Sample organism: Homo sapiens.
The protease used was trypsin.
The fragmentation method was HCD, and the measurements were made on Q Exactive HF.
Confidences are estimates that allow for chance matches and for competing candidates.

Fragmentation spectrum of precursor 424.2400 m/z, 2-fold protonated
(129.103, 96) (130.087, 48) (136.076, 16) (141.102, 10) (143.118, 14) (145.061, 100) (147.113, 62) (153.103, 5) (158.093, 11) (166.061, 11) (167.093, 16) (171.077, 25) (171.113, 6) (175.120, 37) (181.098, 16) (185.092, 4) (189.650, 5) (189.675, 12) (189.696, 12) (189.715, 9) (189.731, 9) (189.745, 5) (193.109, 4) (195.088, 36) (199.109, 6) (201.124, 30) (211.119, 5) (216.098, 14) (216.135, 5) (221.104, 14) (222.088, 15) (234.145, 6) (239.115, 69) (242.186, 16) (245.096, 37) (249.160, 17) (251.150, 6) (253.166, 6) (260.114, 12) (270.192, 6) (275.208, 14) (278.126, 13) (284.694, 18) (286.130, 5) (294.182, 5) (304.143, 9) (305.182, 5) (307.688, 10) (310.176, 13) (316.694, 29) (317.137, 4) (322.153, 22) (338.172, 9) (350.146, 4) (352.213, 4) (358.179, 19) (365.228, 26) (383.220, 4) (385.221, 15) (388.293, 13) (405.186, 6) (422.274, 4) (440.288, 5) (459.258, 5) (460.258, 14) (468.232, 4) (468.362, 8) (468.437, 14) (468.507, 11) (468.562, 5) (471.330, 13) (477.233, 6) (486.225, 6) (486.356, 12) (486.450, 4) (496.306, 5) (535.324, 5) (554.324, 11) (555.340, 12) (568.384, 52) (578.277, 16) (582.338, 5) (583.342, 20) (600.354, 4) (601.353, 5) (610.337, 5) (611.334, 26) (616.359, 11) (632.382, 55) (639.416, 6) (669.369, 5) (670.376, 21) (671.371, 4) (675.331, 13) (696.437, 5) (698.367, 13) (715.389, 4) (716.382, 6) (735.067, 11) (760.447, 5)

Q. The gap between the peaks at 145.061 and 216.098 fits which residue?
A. Here the gap is 71.037, a match for alanine (A) with its residue mass of 71.037.

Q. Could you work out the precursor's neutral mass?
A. Applying (m/z − 1.00728) × 2 yields 846.465 Da.

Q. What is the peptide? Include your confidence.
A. SGAPM(ox)IKK
Reliability: 99%
Runners-up: none

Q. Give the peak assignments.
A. 145.061 -> b2, 129.103 -> y1-H2O, 147.113 -> y1, 632.382 -> y5, 568.384 -> y5-CH4SO, 130.087 -> y1-NH3, 316.694 -> y5++, 358.179 -> internal PM(ox)I, 284.694 -> y5-CH4SO++, 216.098 -> b3, 275.208 -> y2, 388.293 -> y3, 471.330 -> y4-CH4SO, 639.416 -> y6-CH4SO, 535.324 -> y4, 696.437 -> y7-CH4SO, 760.447 -> y7, 352.213 -> y6++

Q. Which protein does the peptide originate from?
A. Telomere-associated protein RIF1 (RIF1, Q5UIP0), residues 284 to 291.

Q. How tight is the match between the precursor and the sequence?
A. The mass error is +2.5 ppm, as the calculated m/z is 424.2389.

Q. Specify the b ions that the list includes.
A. b2 and b3.